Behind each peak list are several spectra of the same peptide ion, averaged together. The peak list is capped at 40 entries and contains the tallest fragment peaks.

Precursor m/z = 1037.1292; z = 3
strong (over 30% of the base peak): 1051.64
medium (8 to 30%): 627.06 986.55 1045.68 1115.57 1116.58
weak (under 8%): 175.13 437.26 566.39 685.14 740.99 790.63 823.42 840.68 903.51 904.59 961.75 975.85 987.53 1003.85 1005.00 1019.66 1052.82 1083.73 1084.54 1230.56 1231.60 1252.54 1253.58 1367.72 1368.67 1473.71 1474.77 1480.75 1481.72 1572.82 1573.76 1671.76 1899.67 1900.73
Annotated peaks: 175.13 y_1 | 437.26 y_3 | 566.39 y_4 | 823.42 y_6 | 986.55 y_7 | 1115.57 y_8 | 1252.54 y_9 | 627.06 y_9²⁺ | 1367.72 y_10 | 1480.75 y_11 | 740.99 y_11²⁺ | 790.63 y_12²⁺ | 961.75 y_16²⁺ | 1003.85 y_27³⁺ | 987.53 y_7 iso1 | 1116.58 y_8 iso1 | 1253.58 y_9 iso1 | 1368.67 y_10 iso1 | 1481.72 y_11 iso1
Sequence: TSSSNNGGRPDDGGEVVLDHEYQEEYVR
Confidence: good
Formula: C128H193N39O52
Calculated mass: 3108.3657 Da
Backbone bonds with an ion: 12 of 27
Residues whose order the peaks leave open: S2-D12, G13-V16, Q23-E24, Y26-V27

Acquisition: Sample: Zea mays. Dissociation method: HCD. MS2 resolution: low (0.5 m/z tolerance).